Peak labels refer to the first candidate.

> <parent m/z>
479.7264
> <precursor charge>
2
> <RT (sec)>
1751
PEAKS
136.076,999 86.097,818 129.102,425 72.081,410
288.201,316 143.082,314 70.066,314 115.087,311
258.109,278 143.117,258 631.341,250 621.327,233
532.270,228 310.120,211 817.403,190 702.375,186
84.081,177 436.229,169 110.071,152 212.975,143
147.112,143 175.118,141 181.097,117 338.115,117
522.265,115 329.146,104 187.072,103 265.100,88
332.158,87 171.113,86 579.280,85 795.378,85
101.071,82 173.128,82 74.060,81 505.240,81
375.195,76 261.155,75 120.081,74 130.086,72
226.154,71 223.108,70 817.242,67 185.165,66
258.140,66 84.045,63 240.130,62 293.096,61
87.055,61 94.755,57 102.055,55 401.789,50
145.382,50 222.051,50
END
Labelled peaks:
- y1 +K, 147.112
- y2 +N, 261.155
- y3 +N, 375.195
- y4 +F, 522.265
- y5 +V, 621.327
- y6 +C(+71.04), 795.378
- b2 +YC(+71.04), 338.115
- y1-H2O, 129.102
- y1-NH3, 130.086
- y4-NH3, 505.240
- a2, 310.120
- V immonium, 72.081
- K-NH3 immonium, 84.081
- N immonium, 87.055
- F immonium, 120.081
- Y immonium, 136.076
Candidate sequences:
1) YC(+71.04)VFNNK - very strong, 99%
Elemental formula: C43H63N11O12S
Theoretical neutral mass: 957.4378 Da
Precursor error: +0.4 ppm
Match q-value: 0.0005
Neutral mass: 957.438 Da
Likely interfering peptide: AADAVEDLR [z=2] - b2 143.082, y1 175.118, b3 258.109, y2 288.201, b4 329.146, y4 532.270, y5 631.341, y6 702.375, y7 817.403

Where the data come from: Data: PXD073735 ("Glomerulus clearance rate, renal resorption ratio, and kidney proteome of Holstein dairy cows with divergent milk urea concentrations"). This sample is of Bos taurus origin. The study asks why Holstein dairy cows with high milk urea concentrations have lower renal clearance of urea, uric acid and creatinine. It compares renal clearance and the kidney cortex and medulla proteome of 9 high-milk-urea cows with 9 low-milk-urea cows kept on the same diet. The peptides result from digestion with trypsin. Instrument used: Q Exactive HF.